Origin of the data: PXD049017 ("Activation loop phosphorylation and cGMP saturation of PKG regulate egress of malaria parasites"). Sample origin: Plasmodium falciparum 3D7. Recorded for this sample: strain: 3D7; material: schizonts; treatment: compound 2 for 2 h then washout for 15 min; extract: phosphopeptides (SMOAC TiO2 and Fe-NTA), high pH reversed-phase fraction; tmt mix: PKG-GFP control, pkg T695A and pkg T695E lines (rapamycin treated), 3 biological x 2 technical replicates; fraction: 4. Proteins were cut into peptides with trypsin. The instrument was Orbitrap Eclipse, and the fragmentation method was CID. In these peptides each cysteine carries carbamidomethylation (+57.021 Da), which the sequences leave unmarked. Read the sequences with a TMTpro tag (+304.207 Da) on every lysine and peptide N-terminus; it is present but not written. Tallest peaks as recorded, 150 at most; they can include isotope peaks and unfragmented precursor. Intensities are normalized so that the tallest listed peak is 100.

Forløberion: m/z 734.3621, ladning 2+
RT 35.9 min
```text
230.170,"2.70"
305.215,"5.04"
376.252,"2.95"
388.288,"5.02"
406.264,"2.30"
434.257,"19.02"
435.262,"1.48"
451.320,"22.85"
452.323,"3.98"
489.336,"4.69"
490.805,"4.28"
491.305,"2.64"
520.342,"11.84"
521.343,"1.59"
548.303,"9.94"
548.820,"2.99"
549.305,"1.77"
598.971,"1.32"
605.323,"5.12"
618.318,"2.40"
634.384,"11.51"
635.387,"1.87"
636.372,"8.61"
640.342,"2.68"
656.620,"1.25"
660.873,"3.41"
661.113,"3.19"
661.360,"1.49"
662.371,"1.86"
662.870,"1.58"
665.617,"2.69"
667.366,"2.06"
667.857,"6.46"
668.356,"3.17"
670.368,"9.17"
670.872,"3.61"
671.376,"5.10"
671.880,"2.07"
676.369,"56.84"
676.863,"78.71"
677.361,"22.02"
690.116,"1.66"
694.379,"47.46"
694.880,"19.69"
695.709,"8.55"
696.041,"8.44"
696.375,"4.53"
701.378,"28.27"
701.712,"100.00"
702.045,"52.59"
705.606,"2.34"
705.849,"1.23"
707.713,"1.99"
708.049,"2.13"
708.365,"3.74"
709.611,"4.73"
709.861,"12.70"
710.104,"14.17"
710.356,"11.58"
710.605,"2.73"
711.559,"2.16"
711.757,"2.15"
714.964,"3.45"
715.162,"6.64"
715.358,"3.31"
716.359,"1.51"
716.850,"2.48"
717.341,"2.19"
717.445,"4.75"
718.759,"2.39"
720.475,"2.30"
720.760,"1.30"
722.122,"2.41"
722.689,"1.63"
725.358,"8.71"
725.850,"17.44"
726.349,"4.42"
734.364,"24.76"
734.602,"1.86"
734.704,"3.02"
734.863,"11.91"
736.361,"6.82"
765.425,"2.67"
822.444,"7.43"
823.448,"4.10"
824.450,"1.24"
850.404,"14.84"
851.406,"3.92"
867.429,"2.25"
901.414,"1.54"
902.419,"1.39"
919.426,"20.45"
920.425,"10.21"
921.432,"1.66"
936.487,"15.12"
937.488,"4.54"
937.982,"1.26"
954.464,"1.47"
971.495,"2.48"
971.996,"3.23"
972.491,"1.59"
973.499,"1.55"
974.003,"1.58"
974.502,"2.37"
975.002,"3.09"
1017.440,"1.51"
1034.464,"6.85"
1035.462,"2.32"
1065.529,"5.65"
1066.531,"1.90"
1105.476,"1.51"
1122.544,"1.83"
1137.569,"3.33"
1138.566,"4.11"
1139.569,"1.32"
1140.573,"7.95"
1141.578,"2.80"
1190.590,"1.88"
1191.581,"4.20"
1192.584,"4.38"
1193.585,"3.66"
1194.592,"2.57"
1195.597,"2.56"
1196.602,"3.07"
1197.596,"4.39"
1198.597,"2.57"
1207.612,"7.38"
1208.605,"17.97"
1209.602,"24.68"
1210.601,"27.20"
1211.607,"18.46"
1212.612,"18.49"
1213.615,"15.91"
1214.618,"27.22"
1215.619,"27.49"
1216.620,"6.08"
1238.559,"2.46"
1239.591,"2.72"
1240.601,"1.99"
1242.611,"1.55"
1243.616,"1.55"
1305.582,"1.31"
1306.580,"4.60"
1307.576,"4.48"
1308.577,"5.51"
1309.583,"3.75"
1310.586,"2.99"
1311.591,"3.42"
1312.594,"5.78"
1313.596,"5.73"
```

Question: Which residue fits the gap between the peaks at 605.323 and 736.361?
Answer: Difference 131.038, in line with methionine (M) (residue mass 131.040).

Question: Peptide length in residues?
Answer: Peptide length = 7 residues.

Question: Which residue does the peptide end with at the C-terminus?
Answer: Lysine, K.

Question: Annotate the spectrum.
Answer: y1 (451.32) | y2 (618.32) | y6 (1034.46) | b1 (434.26) | b2 (548.30) | b3 (605.32) | b4 (736.36) | b5 (850.40) | y2-H3PO4 (520.34) | y3-H3PO4 (634.38) | y4-H3PO4 (765.43) | y5-H3PO4 (822.44) | y6-H3PO4 (936.49) | y6-NH3 (1017.44) | b6-H3PO4 (919.43) | a1 (406.26) | a4 (708.37) | p-H2O²⁺ (725.36) | p-NH3²⁺ (725.85) | p²⁺ (734.36) | intact tag (305.22) | b1 isotope (435.26) | y1 isotope (452.32) | y2-H3PO4 isotope (521.34) | b2 isotope (549.31) | y3-H3PO4 isotope (635.39) | p-NH3²⁺ isotope (726.35) | p²⁺ isotope (734.86) | y5-H3PO4 isotope (823.45) | y5-H3PO4 2nd isotope (824.45) | b5 isotope (851.41) | b6-H3PO4 isotope (920.43) | b6-H3PO4 2nd isotope (921.43) | y6-H3PO4 isotope (937.49) | y6 isotope (1035.46)

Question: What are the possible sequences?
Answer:
1. ENGMNS[Phospho]K (high)

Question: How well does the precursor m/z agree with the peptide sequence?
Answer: Taking 734.3616 as the calculated m/z, the error equals +0.7 ppm.

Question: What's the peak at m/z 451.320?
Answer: Assignment for m/z 451.320: y1, i.e. the last residue (K), charge 1+.

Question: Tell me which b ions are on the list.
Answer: b1, b2, b3, b4 and b5.